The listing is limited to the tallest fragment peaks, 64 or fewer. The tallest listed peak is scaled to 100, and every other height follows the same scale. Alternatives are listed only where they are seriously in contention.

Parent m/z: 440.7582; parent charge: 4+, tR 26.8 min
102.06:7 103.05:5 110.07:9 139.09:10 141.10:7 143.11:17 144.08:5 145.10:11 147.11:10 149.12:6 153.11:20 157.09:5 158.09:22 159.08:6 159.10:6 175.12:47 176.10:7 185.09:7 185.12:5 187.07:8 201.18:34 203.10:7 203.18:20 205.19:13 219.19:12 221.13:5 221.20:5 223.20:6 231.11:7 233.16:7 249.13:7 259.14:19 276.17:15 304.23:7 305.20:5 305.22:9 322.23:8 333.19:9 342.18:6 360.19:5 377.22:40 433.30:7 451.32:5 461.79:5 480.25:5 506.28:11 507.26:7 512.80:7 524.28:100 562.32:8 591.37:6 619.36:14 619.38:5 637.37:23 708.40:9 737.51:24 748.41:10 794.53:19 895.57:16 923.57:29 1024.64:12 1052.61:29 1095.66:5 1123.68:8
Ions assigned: y1 (175.12), y2 (276.17), y3 (377.22), y4 (524.28), y5 (637.37), y6 (708.40), b1 (737.51), b2 (794.53), b3 (923.57), b4 (1052.61), b5++ (562.32), y1-NH3 (158.09), y2-NH3 (259.14), y3-NH3 (360.19), y4-H2O (506.28), y4-NH3 (507.26), y5-H2O (619.36), a3 (895.57), internal TT-H2O (185.09), internal TT (203.10), imm. E (102.06)
Match: [iTRAQ8plex]-K[iTRAQ8plex]GEEALFTTR, probability 0.99
PTMs: an iTRAQ 8-plex tag on the N-terminus and an iTRAQ 8-plex tag on K1
Elemental formula: C64[13C]14H130N20[15N]2O23
Calculated mass: 1759.0090 Da
Matched intensity: 55%
Bonds covered: 9 of 9
From protein: Translocation protein SEC62 (SEC62, A0ABI7WXS6)
Location: 66-75
Taxon: Felis catus
Stretches of unproven order: none

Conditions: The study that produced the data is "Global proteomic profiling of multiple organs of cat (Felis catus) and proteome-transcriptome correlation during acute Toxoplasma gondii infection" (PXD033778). In terms of species, the sample is from Felis catus. Sample conditions: time: 7 days post-infection. The sample was digested using trypsin. Instrument for these spectra: TripleTOF 5600.